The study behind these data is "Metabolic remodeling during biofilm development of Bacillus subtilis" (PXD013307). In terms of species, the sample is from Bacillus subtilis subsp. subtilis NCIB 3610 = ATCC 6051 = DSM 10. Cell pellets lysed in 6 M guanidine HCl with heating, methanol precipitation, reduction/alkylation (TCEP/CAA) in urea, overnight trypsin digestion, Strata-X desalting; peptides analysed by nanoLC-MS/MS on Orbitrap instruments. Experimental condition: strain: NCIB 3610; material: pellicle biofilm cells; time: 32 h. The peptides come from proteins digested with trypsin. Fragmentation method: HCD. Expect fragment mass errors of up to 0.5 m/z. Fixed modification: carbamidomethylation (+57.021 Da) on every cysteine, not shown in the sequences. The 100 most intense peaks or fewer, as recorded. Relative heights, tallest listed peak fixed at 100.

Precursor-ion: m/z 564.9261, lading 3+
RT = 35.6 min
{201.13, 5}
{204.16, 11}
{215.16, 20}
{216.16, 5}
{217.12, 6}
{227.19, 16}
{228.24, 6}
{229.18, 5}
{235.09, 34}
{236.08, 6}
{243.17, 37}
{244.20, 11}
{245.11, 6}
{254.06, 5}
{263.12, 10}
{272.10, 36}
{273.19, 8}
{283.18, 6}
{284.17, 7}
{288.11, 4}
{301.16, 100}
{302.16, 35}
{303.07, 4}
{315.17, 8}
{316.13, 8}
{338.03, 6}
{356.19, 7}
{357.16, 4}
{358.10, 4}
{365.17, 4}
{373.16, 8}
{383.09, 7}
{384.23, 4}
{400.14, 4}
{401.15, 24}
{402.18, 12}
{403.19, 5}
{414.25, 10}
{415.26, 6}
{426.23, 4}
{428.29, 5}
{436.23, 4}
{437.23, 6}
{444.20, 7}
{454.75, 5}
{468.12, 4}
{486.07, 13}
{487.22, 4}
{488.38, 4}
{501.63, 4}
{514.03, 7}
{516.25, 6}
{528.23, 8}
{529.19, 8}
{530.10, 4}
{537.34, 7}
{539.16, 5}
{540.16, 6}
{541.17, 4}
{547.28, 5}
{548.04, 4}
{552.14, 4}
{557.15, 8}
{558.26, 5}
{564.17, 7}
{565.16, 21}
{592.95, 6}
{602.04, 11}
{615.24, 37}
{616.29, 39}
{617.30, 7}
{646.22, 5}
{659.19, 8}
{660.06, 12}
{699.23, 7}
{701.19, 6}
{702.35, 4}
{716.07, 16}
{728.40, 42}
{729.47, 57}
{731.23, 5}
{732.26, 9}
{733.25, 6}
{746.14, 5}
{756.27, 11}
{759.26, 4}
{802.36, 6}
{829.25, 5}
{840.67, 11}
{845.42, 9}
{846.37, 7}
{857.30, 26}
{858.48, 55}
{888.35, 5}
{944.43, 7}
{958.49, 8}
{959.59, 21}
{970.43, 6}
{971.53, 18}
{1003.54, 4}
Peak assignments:
436.23 → y3
802.36 → y6
602.04 → y10++
659.19 → y11++
716.07 → y12++
263.12 → b2
272.10 → y2-NH3
528.23 → y9-H2O++
235.09 → a2
Candidate peptides:
#1 DFIDEAAETHQFNR, probability 90%
Modified residues: none
Theoretical neutral mass: 1691.7540 Da
Precursor mass error: +1.5 ppm
Explained intensity: 12%
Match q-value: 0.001
From protein: Putative hydrolase MhqD (mhqD, O34842)
Position in protein: 78-91
Observed mass: 1691.756 Da
Residues the ladder does not order: D1-F2, E5-E8, T9-Q11, F12-R14